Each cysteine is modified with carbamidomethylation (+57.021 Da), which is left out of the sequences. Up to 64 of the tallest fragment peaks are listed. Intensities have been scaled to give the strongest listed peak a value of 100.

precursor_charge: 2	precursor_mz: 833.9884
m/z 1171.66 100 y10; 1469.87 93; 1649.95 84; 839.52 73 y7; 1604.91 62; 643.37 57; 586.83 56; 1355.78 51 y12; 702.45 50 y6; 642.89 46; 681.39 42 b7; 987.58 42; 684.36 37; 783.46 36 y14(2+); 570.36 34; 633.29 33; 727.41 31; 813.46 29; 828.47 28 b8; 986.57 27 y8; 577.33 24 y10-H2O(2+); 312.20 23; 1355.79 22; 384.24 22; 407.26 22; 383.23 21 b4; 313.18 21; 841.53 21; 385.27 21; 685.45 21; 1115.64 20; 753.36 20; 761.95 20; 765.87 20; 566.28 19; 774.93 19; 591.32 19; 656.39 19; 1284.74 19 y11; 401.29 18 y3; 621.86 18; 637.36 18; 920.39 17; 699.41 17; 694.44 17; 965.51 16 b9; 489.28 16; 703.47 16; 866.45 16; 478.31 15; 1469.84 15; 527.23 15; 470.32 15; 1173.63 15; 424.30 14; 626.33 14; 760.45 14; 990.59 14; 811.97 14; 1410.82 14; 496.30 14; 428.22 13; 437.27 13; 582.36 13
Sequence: TPLALGQFHTVTLLR, 0.99
Elemental formula: C77H127N21O20 | Mass error: +3.4 ppm | Share of listed intensity explained: 28% | Protein match: Basement membrane-specific heparan sulfate proteoglycan core protein (Hspg2, Q05793) | Species: Mus musculus | Residues the ladder does not order: P2-L3, G6-Q7, T10-T12, L13-R15

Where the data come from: The analysed material came from Mus musculus. Sample conditions: material: sperm from caudal epididymis; time: 8 weeks old; multiplexed genotypes: Tmem232 knockout and wild type. Protein digestion was performed with trypsin. These spectra were measured on timsTOF Pro. Where isotope peaks gave a fragment's charge, it was converted to its singly charged m/z.